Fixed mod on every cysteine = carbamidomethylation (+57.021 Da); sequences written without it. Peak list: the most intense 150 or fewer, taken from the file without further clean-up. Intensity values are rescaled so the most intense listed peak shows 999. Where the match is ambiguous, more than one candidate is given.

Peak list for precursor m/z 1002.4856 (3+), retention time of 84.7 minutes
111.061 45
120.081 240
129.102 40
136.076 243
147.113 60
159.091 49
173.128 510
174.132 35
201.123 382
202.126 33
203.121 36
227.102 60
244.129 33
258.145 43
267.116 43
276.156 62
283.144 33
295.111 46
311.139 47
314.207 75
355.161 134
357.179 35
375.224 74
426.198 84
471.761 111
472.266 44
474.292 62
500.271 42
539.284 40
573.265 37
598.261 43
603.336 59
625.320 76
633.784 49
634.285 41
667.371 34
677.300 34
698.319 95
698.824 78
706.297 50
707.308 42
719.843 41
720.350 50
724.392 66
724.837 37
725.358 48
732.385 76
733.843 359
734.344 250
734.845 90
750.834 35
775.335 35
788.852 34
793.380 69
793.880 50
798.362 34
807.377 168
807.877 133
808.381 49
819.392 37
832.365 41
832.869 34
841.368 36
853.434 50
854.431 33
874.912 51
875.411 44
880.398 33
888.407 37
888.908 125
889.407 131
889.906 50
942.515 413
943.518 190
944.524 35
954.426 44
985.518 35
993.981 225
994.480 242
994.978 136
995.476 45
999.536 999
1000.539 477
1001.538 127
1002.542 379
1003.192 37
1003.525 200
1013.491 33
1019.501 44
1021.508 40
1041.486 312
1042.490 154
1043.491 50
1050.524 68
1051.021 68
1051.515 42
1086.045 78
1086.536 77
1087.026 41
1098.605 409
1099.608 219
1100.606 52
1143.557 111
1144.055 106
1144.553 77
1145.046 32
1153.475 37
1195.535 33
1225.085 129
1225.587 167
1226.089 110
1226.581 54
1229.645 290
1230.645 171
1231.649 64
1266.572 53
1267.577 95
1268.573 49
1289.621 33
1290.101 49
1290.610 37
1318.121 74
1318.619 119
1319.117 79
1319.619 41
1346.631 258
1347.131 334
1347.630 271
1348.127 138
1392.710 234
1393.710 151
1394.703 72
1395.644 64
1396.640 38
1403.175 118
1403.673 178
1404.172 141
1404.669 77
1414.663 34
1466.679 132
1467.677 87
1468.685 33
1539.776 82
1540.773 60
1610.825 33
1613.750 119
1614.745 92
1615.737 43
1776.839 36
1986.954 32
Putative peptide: SILGGEYDALPEQAFYMVGPIEEVVEK and a sodium ion in place of a proton (+21.982 Da), position not fixed by the fragments
How sure: 90%
Runners-up: nothing close
Precursor neutral mass: 3004.435 Da
Peak labels: 147.113 is y(1) | 276.156 is y(2) | 375.224 is y(3) | 474.292 is y(4) | 603.336 is y(5) | 732.385 is y(6) | 942.515 is y(8) | 471.761 is y(8)++ | 999.536 is y(9) | 500.271 is y(9)++ | 1098.605 is y(10) | 1229.645 is y(11) | 1392.710 is y(12) | 1539.776 is y(13) | 1610.825 is y(14) | 1986.954 is y(17) | 993.981 is y(17)++ | 1050.524 is y(18)++ | 1086.045 is y(19)++ | 1143.557 is y(20)++ | 1225.085 is y(21)++ | 1318.121 is y(23)++ | 1346.631 is y(24)++ | 1403.175 is y(25)++ | 201.123 is b(2) | 314.207 is b(3) | 720.350 is b(7) | 1019.501 is b(10) | 1267.577 is b(12) | 1395.644 is b(13) | 1466.679 is b(14) | 1613.750 is b(15) | 129.102 is y(1)-H2O | 258.145 is y(2)-H2O | 539.284 is b(6)-H2O | 888.407 is b(9)-H2O | 173.128 is a(2) | 267.116 is internal YM-CO | 283.144 is internal FY-CO | 295.111 is internal YM | 311.139 is internal FY | 357.179 is internal LGGE | 667.371 is internal PIEEVV | 120.081 is imm F | 136.076 is imm Y | 174.132 is a(2) iso1 | 202.126 is b(2) iso1 | 472.266 is y(8)++ iso1 | 943.518 is y(8) iso1 | 944.524 is y(8) iso2 | 994.480 is y(17)++ iso1 | 994.978 is y(17)++ iso2 | 995.476 is y(17)++ iso3 | 1000.539 is y(9) iso1 | 1001.538 is y(9) iso2 | 1051.021 is y(18)++ iso1 | 1051.515 is y(18)++ iso2 | 1099.608 is y(10) iso1 | 1100.606 is y(10) iso2 | 1144.055 is y(20)++ iso1 | 1144.553 is y(20)++ iso2 | 1145.046 is y(20)++ iso3 | 1225.587 is y(21)++ iso1 | 1226.089 is y(21)++ iso2 | 1226.581 is y(21)++ iso3 | 1230.645 is y(11) iso1 | 1231.649 is y(11) iso2 | 1268.573 is b(12) iso1 | 1318.619 is y(23)++ iso1 | 1319.117 is y(23)++ iso2 | 1319.619 is y(23)++ iso3 | 1347.131 is y(24)++ iso1 | 1347.630 is y(24)++ iso2 | 1348.127 is y(24)++ iso3 | 1393.710 is y(12) iso1 | 1394.703 is y(12) iso2 | 1396.640 is b(13) iso1 | 1403.673 is y(25)++ iso1 | 1404.172 is y(25)++ iso2 | 1404.669 is y(25)++ iso3 | 1467.677 is b(14) iso1 | 1468.685 is b(14) iso2 | 1540.773 is y(13) iso1 | 1614.745 is b(15) iso1 | 1615.737 is b(15) iso2

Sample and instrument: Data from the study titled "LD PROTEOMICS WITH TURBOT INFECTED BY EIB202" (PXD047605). Derived from Scophthalmus maximus. Enzyme: trypsin. The mass spectrometer used was Q Exactive HF, with HCD as the fragmentation method.